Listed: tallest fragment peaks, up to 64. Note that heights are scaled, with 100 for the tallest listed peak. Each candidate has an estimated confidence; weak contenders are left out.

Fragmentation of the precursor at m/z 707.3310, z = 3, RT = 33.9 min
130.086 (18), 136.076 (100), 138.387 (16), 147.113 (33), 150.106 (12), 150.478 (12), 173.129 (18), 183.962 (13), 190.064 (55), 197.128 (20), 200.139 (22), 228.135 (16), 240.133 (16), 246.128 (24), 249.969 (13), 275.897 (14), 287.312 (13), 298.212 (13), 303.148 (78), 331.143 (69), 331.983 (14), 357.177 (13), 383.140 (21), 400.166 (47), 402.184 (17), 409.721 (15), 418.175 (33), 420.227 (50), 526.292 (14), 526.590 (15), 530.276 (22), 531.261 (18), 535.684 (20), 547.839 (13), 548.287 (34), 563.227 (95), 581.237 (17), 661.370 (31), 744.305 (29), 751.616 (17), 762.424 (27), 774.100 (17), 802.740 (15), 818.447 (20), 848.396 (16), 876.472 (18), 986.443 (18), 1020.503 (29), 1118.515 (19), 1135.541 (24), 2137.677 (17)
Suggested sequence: [+57.0215]-C[+57.0215]LSYYQLDGSNTIQC[+57.0215]IK
P(correct): 75%
Not ruled out: none close
Ions assigned: y1-NH3 at 130.086, imm(Y) at 136.076, y1 at 147.113, a1 at 190.064, a2 at 303.148, b2 at 331.143, int(QLD) at 357.177, b3-H2O at 400.166, int(IQC[+57.0215]) at 402.184, b3 at 418.175, y3 at 420.227, y4-H2O at 530.276, y4-NH3 at 531.261, y4 at 548.287, b4-H2O at 563.227, b4 at 581.237, y5 at 661.370, b5 at 744.305, y6 at 762.424, y9 at 1020.503, y10-NH3 at 1118.515, y10 at 1135.541

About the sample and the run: The proteins were cleaved with trypsin. Which instrument? Q Exactive.